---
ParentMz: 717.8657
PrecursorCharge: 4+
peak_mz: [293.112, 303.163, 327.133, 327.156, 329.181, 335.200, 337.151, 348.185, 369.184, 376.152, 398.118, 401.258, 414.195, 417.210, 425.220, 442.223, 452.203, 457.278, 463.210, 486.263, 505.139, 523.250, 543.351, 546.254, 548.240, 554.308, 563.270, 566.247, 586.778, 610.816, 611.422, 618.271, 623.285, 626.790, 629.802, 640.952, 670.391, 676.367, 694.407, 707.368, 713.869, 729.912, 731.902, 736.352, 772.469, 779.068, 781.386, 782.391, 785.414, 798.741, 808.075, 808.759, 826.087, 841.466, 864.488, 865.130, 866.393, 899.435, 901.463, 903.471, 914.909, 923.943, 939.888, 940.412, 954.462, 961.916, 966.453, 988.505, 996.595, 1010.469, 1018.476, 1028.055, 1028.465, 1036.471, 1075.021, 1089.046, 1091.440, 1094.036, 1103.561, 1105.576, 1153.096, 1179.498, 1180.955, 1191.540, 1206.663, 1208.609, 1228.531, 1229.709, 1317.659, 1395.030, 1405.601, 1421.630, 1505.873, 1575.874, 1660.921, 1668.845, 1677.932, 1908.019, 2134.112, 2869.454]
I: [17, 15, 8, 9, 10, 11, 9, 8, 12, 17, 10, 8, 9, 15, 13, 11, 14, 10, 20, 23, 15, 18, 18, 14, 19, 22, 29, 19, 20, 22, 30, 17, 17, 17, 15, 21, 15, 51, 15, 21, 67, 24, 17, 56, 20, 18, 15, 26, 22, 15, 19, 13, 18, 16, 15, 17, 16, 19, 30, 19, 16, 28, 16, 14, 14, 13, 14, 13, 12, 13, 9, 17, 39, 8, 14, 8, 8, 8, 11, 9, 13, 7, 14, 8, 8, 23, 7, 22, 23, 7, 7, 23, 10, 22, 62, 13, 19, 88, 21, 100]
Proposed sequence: ELGEHGLYEYTELKTVAMQISQKNS - 90%
Chemical formula: C125H198N32O43S | Precursor error: +11.3 ppm | Matched intensity: 19% | Bond coverage: 11 of 24 | Taxon: Mus musculus | Measured neutral mass: 2867.434 Da | Residues whose order the peaks leave open: E1-H5, T11-E12, L13-T15, V16-Q19, S21-Q22, K23-S25
Ion assignments: y3 = 348.19 | y5-NH3 = 546.25 | b5-H2O = 548.24 | y5 = 563.27 | b5 = 566.25 | b6 = 623.29 | y6 = 676.37 | b7 = 736.35 | b8 = 899.44 | y9-H2O = 988.51 | b9-H2O = 1010.47 | b9 = 1028.47 | y10 = 1105.58 | b10 = 1191.54 | y12-NH3 = 1317.66 | b12 = 1421.63

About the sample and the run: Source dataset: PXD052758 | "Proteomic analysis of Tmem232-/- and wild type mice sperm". The biological source of the sample is Mus musculus. Digestion of the proteins employed trypsin. The mass spectrometer used for acquisition was timsTOF Pro. Multiply charged fragments may be listed at their singly charged m/z, since the data were charge-deconvoluted.